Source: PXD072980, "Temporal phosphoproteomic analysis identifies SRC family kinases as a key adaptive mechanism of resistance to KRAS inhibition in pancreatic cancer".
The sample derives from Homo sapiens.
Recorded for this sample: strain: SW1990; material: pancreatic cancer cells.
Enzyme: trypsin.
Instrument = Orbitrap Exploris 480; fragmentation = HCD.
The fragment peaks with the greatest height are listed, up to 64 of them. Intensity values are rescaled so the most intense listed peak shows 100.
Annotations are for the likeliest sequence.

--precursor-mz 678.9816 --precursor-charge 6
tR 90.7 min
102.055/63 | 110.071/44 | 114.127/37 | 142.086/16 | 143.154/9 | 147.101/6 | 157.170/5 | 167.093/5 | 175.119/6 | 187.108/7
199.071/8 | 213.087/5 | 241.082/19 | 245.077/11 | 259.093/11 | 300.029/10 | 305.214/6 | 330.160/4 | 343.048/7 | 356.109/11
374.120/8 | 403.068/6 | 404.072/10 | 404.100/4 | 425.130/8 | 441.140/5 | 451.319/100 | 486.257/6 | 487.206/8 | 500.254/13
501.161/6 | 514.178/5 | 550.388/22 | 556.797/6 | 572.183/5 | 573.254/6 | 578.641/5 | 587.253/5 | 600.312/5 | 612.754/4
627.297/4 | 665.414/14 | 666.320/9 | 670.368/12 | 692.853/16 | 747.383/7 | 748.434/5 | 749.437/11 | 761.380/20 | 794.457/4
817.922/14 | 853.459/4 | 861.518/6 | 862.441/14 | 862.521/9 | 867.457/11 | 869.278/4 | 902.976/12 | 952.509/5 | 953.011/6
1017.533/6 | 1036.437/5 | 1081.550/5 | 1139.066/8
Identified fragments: 451.319 = y1, 102.055 = Imm-E, 110.071 = Imm-H, 550.388 = y2, 761.380 = b12(2+), 241.082 = internal-EE-H2O, 692.853 = b11(2+), 862.441 = b6, 665.414 = y3, 817.922 = b13(2+), 500.254 = b7(2+), 902.976 = b15(2+), 867.457 = b14(2+), 356.109 = internal-EED-H2O, 245.077 = internal-ED, 259.093 = internal-EE, 666.320 = b4, 374.120 = internal-EED, 1139.066 = b19(2+), 953.011 = b16(2+) 13C, 556.797 = b8(2+), 305.214 = whole tag, 600.312 = b9(2+), 1081.550 = b18(2+), 578.641 = b14(3+), 952.509 = b16(2+), 794.457 = y4
Peptide candidates:
1. [TMTpro]-C[Carbamidomethyl]GSGPVHISGQHLVAVEEDAES[Phospho]EDEEEEDVK[TMTpro], 99%
Chemical formula: C154[13C]14H265N40[15N]4O68PS | Intensity explained: 62% | Bond coverage: 17 of 30 | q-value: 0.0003 | Source protein: Nucleophosmin (NPM1, P06748) | Protein positions: 104-134